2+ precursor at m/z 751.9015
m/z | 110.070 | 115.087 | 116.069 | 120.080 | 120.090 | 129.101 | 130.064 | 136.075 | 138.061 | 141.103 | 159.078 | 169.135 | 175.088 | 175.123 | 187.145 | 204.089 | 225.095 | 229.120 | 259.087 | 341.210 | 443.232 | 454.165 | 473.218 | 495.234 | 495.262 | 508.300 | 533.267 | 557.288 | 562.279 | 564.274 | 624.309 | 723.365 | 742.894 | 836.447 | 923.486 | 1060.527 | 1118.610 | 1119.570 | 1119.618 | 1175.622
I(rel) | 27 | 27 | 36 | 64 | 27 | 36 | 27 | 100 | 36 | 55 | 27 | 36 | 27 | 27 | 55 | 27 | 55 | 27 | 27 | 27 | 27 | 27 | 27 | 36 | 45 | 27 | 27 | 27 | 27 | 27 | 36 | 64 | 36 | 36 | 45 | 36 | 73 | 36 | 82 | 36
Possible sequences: {"TLIDHSIVESFGGK": "90%"}
PTMs: none
Molecular formula: C67H107N17O22
Precursor error: +7.2 ppm
Backbone bonds with an ion: 6 of 13
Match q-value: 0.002
Neutral mass: 1501.788 Da
Stretches of unproven order: T1-D4, S10-K14
What each peak is: H immonium at 110.070; F immonium at 120.080; y1-H2O at 129.101; a2 at 187.145; y5 at 495.262; y6 at 624.309; y7 at 723.365; parent-H2O++ at 742.894; y8 at 836.447; y9 at 923.486; y10 at 1060.527

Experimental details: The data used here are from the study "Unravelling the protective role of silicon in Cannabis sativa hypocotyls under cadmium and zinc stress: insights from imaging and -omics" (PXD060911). The sample is from Cannabis sativa. Conditions of this sample: material: hypocotyl; treatment: cadmium + silicon. Digestion of the proteins employed trypsin. Instrument and fragmentation method: TripleTOF 6600, CID.